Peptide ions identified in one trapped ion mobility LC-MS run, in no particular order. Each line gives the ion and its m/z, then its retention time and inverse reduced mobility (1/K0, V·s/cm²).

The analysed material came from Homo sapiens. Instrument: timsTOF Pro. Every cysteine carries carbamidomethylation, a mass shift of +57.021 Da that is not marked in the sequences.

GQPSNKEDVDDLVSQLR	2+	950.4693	54.7	1.127
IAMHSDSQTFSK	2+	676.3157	24.5	0.968
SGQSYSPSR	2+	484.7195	9.3	0.795
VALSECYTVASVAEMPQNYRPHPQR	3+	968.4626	59.6	1.058
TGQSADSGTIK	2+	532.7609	8.2	0.840
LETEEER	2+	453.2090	10.6	0.800
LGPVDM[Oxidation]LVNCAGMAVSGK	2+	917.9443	76.6	1.131
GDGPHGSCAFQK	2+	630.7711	14.6	0.917
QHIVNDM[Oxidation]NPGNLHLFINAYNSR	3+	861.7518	58.0	0.970
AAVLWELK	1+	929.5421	60.0	1.234
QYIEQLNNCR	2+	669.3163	34.9	0.953
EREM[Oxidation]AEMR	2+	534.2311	0.1	0.845
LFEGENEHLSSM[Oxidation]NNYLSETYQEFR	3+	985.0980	69.8	1.020
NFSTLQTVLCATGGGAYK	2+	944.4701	73.8	1.151
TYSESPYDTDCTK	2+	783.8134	29.2	1.017
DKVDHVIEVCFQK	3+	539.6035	44.6	0.831
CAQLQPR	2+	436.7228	14.5	0.817
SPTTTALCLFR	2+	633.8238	62.9	0.949
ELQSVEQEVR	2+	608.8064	35.2	0.915
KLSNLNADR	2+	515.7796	13.7	0.861
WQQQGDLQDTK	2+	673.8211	27.7	0.942
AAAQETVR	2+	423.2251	2.1	0.763
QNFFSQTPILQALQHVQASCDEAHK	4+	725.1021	83.2	0.934
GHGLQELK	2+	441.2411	16.4	0.827
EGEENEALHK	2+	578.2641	12.0	0.879
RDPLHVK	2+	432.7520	4.0	0.800
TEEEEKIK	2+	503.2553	1.6	0.829
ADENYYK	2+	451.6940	16.0	0.795
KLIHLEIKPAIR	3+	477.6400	40.1	0.860
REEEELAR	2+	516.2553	10.1	0.860
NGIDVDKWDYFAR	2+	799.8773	65.4	1.082
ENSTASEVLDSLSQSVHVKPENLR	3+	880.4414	72.1	1.040
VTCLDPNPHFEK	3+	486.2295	36.4	0.778
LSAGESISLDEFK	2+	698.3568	62.7	1.006
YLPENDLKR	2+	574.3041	27.4	0.894
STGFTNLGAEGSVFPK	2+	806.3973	63.3	1.050
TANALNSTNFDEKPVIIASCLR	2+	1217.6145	66.0	1.337
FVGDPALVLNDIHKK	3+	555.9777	55.3	0.913
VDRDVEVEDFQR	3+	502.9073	36.6	0.786
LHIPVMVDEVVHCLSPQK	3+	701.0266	78.6	0.989
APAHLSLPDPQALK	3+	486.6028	53.2	0.803
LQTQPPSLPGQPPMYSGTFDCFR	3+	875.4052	78.4	0.960
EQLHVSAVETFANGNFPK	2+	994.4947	61.9	1.171
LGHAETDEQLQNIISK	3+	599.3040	47.4	0.830
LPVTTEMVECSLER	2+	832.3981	65.4	1.079
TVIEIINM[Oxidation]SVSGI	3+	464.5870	60.6	0.777
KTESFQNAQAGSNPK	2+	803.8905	16.8	1.026
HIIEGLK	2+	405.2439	24.7	0.843
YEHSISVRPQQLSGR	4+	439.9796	31.5	0.810
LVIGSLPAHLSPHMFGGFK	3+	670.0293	74.6	0.962
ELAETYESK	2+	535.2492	24.6	0.862